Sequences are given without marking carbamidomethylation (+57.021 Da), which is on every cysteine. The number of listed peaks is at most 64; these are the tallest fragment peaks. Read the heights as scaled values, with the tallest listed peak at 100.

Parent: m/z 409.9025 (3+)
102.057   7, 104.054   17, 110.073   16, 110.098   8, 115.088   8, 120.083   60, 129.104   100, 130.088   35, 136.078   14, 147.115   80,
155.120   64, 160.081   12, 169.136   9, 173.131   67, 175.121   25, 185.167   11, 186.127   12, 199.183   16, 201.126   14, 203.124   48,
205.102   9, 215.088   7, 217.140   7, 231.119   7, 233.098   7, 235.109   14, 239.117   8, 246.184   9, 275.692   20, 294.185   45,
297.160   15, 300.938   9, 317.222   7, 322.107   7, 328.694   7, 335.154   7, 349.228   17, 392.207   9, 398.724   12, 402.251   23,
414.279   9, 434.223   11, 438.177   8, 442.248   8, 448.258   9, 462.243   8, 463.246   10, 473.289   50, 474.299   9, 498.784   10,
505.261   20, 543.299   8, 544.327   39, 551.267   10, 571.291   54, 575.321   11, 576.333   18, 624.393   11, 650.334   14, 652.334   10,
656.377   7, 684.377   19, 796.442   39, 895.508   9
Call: ERVGELAANIR
ID confidence: 0.99
Also possible: n/a
Chemical formula: C51H90N18O17
Calculated mass: 1226.6731 Da
Mass error: +10.2 ppm
Intensity explained: 20%
Neutral mass: 1226.686 Da
Matched peaks: 571.291 (b5), 473.289 (y4), 544.327 (y5), 175.121 (y1), 402.251 (y3), 684.377 (b6), 543.299 (a5), 462.243 (b9-NH3²⁺), 442.248 (b4), 102.057 (a1), 656.377 (a6)

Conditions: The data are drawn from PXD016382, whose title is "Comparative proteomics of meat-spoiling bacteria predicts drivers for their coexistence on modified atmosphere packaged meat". Sample conditions: material: bacterial cells; medium: meat simulation medium; time: exponential growth phase. Peptides were generated by digestion with trypsin. These are HCD spectra acquired on Q Exactive HF-X.